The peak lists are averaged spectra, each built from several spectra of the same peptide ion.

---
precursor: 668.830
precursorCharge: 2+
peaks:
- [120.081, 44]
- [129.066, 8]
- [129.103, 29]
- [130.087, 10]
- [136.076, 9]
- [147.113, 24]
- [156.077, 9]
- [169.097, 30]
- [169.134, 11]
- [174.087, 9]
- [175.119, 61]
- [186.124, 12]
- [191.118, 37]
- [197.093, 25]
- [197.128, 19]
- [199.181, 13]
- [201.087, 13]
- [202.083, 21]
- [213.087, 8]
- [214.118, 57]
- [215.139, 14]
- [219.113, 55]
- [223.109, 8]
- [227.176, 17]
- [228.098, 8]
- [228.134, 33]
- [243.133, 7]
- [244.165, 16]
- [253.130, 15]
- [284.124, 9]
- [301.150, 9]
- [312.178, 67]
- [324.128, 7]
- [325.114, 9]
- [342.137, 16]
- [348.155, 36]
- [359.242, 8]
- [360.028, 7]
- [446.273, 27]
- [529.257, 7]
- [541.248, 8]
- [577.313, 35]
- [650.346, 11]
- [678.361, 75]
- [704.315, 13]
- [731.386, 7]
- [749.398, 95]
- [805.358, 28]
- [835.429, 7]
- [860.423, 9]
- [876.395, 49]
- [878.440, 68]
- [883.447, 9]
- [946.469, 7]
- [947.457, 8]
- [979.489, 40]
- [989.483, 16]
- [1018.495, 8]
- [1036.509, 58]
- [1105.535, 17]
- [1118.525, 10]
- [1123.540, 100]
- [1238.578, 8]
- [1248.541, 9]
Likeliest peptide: VNSGTEATMSAIR
Match confidence: 0.99
PTMs: none | Share of listed intensity explained: 50% | Backbone bonds with an ion: 10 of 12 | Taxon: Escherichia coli
Peak annotations:
1123.540  y11+
749.398  y7+
678.361  y6+
878.440  y8+
175.119  y1+
1036.509  y10+
214.118  b2+
979.489  y9+
577.313  y5+
446.273  y4+
197.093  b2-NH3+
202.083  int. NS
1105.535  y11-H2O+
201.087  int. EA
186.124  a2+
860.423  y8-H2O+
301.150  b3+
284.124  b3-NH3+
174.087  int. NS-CO
359.242  y3+
1018.495  y10-H2O+
731.386  y7-H2O+

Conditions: Sample source (organism): Escherichia coli. Method used for fragmentation: HCD.